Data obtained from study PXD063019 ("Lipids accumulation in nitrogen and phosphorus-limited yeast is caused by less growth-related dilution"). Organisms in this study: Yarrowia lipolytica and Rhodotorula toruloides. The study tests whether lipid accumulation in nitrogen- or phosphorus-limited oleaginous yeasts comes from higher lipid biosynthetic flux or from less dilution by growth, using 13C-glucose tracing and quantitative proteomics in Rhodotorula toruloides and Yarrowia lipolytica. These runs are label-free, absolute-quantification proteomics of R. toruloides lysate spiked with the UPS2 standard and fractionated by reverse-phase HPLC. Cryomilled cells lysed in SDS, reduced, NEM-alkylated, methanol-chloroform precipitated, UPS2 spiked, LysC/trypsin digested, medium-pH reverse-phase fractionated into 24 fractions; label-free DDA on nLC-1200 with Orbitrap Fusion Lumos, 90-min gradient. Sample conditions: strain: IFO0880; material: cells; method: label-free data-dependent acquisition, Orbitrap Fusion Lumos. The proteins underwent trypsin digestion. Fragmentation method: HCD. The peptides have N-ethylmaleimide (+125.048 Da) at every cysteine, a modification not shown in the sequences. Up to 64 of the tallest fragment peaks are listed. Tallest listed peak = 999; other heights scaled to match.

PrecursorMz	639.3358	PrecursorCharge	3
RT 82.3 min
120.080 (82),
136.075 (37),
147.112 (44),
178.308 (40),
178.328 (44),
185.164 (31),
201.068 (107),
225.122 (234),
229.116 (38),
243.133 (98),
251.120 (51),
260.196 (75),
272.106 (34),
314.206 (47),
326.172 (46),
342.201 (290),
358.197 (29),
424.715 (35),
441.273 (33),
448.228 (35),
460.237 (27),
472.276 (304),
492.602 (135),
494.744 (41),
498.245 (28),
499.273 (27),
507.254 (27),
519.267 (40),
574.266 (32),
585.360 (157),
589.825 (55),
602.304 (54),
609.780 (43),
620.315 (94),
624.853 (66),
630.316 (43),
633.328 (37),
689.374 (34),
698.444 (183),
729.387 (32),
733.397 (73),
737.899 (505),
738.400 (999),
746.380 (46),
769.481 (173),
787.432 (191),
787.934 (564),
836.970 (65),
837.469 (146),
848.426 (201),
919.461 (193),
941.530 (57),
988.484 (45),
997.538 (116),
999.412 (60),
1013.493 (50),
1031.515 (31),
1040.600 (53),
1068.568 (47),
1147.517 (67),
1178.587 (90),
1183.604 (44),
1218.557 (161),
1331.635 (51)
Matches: {"RYQATLDACALLPDLK": 0.99}
Mods: only the fixed ones | Monoisotopic mass: 1914.9873 Da | Error: -0.9 ppm | Share of listed intensity explained: 35% | Order not fixed by the main ion series: R1-Q3, P13-D14
Explained peaks: [(136.075, "imm(Y)"), (147.112, "y1"), (260.196, "y2"), (326.172, "internal LPD"), (358.197, "y3-NH3"), (424.715, "b7^2"), (448.228, "b3"), (460.237, "b8^2"), (472.276, "y4"), (499.273, "y8^2"), (519.267, "b4"), (574.266, "b9^2"), (585.360, "y5"), (602.304, "b5-H2O"), (609.780, "b10^2"), (620.315, "b5"), (633.328, "prec-H2O^3"), (698.444, "y6"), (733.397, "b6"), (769.481, "y7"), (848.426, "b7"), (919.461, "b8"), (997.538, "y8"), (1068.568, "y9"), (1147.517, "b9"), (1183.604, "y10"), (1218.557, "b10"), (1331.635, "b11")]